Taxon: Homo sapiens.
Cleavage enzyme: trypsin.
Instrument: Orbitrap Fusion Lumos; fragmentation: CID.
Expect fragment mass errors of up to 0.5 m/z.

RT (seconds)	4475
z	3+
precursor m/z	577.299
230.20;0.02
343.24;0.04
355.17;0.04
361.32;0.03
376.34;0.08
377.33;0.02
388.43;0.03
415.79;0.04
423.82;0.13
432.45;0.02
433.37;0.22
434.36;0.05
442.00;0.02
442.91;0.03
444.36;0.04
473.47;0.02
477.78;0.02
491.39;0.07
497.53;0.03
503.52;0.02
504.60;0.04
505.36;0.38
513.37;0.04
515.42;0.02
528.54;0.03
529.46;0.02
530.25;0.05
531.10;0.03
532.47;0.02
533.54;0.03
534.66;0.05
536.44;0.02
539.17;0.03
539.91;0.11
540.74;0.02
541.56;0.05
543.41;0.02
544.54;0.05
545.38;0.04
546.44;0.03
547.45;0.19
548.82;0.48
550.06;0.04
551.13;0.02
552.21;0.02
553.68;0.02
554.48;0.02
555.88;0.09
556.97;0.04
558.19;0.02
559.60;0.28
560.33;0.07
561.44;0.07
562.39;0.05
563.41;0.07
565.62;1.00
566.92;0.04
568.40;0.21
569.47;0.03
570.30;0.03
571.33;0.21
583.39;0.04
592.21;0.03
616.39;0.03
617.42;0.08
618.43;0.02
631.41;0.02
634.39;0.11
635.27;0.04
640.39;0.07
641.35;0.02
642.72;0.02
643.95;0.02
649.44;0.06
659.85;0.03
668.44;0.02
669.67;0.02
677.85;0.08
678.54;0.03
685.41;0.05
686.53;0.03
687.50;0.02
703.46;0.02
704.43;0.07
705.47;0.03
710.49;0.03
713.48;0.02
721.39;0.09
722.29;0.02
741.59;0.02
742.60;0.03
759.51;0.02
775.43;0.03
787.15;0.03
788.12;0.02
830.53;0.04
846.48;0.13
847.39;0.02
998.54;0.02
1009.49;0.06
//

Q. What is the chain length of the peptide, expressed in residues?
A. Number of residues: 12.

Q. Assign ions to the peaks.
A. 376.34 y1 +K[TMT6plex] | 433.37 y2 +G | 547.45 y3 +N | 634.39 y4 +S | 721.39 y5 +S | 444.36 b2 +[TMT6plex]-VD | 775.43 b5 +SPM[Oxidation] | 846.48 b6 +A | 423.82 b6++ | 1009.49 b7 +Y | 505.36 b7++ | 548.82 b8++ +S | 616.39 y4-H2O | 617.42 y4-NH3 | 513.37 b3-H2O | 539.91 b8-H2O++ | 571.33 parent-H2O+++ | 377.33 y1 M+1 | 434.36 y2 M+1 | 618.43 y4-NH3 M+1 | 635.27 y4 M+1 | 722.29 y5 M+1 | 847.39 b6 M+1

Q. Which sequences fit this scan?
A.
1) [TMT6plex]-VDSPM[Oxidation]AYSSNGK[TMT6plex] | very strong, 99%